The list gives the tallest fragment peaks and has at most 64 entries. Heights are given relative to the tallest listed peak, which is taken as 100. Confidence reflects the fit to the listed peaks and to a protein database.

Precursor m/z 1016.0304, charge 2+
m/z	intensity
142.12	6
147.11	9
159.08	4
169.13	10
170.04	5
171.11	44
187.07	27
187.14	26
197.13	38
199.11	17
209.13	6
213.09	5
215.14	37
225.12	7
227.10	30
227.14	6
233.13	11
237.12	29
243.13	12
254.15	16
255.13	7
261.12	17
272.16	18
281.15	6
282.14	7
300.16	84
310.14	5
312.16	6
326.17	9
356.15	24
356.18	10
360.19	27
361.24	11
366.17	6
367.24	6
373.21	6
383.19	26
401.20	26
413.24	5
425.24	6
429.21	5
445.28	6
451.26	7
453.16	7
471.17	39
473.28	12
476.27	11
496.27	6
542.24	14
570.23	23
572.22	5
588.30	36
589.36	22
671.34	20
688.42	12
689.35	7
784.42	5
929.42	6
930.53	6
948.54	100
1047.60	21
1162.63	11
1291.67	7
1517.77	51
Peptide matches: {"LGEITPEEDVPYVLDTIK": "very high, 99%"}
PTMs: none | Theoretical neutral mass: 2030.0460 Da | Backbone bonds with an ion: 13 of 17 | Protein: Uroporphyrinogen decarboxylase (hemE, A0A0B6AD31) | Protein positions: 112-129 | Organism: Priestia megaterium | Neutral mass: 2030.046 Da | Order not fixed by the main ion series: L1-G2, P6-E7, P11-Y12, T16-I17
Peak assignments: 147.11 -> y1; 361.24 -> y3; 476.27 -> y4; 589.36 -> y5; 688.42 -> y6; 948.54 -> y8; 1047.60 -> y9; 1162.63 -> y10; 1291.67 -> y11; 1517.77 -> y13; 171.11 -> b2; 300.16 -> b3; 413.24 -> b4; 930.53 -> y8-H2O; 282.14 -> b3-H2O; 496.27 -> b5-H2O; 272.16 -> a3; 312.16 -> internal DVP; 356.15 -> internal PEE; 360.19 -> internal VPY; 401.20 -> internal GEIT; 471.17 -> internal PEED; 473.28 -> internal PYVL; 588.30 -> internal PYVLD; 689.35 -> internal PYVLDT

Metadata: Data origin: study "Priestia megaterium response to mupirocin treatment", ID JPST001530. Derived from Priestia megaterium NBRC 15308 = ATCC 14581. Experimental condition: strain: NBRC 15308 (ATCC 14581). Proteins were digested with trypsin. Measurements were performed with Q Exactive as the instrument.